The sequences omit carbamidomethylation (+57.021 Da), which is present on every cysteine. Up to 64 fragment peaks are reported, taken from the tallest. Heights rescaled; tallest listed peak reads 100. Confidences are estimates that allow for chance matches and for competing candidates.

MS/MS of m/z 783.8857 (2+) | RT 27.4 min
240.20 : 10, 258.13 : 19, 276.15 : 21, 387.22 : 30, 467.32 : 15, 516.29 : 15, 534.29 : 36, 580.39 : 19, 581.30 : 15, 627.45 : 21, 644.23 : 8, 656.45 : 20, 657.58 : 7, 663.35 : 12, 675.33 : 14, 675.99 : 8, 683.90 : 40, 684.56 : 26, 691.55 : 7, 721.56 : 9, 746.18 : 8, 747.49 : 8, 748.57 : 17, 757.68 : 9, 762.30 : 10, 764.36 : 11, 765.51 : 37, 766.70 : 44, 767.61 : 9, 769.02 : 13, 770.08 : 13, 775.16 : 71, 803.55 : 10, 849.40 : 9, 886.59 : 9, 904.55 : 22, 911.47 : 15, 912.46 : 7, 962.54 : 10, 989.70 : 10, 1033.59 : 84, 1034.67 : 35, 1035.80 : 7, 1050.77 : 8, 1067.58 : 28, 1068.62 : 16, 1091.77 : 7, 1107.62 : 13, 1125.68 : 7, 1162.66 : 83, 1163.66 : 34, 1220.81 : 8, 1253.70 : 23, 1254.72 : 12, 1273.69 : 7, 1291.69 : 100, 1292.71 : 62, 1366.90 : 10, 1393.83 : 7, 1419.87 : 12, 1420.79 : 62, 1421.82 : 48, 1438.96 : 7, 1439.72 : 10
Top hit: SLIGERFTEEEQ(+0.98)K (confidence 99%)
Mods: deamidation on Q12
Formula: C67H107N17O26
Precursor mass error: -0.3 ppm
Intensity explained: 69%
Bonds covered: 10 of 12
Species: Bacillus subtilis
Neutral mass: 1565.757 Da
Fragment assignments: 1291.69: b11; 1033.59: b9; 1162.66: b10; 775.16: precursor-18^2; 1292.71: b11+i; 1420.79: b12; 1421.82: b12+i; 683.90: y11^2; 534.29: y4; 1034.67: b9+i; 1163.66: b10+i; 387.22: y3-18; 1067.58: y8; 1253.70: y10; 904.55: b8; 627.45: y10^2; 276.15: y2; 656.45: b6; 258.13: y2-18; 1068.62: y8+i; 516.29: y4-18; 911.47: y7; 1254.72: y10+i; 663.35: y5; 764.36: y6; 803.55: b7; 886.59: b8-18; 912.46: y7+i; 1273.69: b11-18; 657.58: b6+i

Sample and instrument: Material from Bacillus subtilis subsp. subtilis str. 168 was analysed. Experimental condition: strain: 168 trp+; material: cells (intracellular proteins); extract: Lys-C digest; method: LTQ Orbitrap Elite, CID. MS2 fragmentation method: CID. Expect fragment mass errors of up to 0.5 m/z.